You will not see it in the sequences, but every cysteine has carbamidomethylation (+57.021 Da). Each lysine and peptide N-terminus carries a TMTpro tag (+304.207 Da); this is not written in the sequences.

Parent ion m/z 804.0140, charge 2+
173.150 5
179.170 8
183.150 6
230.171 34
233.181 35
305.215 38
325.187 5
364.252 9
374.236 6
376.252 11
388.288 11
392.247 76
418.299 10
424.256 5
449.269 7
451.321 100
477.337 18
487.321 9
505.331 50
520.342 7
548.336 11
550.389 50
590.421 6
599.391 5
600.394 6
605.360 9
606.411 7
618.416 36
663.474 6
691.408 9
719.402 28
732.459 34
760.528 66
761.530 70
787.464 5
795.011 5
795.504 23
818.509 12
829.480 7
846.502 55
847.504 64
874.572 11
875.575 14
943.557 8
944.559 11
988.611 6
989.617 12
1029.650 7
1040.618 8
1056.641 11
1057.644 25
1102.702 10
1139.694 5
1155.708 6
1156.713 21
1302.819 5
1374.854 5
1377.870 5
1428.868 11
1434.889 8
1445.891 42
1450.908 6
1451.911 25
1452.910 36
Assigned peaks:
cleaved tag: 305.215
a1: 364.252
b1: 392.247
b5^2: 424.256
y1: 451.321
a2: 477.337
b2-18: 487.321
b2: 505.331
y2: 550.389
y8-18^2: 599.391
y3: 663.474
b4: 691.408
y4: 760.528
precursor-18^2: 795.011
precursor-17^2: 795.504
b5-18: 829.480
b5: 847.504
b6: 944.559
a7: 1029.650
b7-17: 1040.618
b7: 1057.644
y7: 1102.702
b8-17: 1139.694
b8: 1156.713
Sequences that fit:
1. SIGERPLVK	70%
2. SIGERPVLK	5%
Two adjacent residues could be the other way round.
Measured neutral mass: 1606.013 Da

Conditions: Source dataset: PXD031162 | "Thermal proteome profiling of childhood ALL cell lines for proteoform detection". Taxon: Homo sapiens. Cells heated 3 min at 8 temperatures (41–63 °C), freeze-thaw lysis, soluble fraction digested with Lys-C/trypsin, TMTpro 16-plex labeled (two cell lines per set), HiRIEF fractionation (pI 3-10), nanoLC C18 on Q Exactive HF, DDA top5 HCD. Sample conditions: material: cells; health: childhood B cell precursor acute lymphoblastic leukemia; extract: soluble protein after heat treatment; fraction: 56. The protease used was trypsin. Spectra were acquired by HCD fragmentation; the instrument was Q Exactive HF.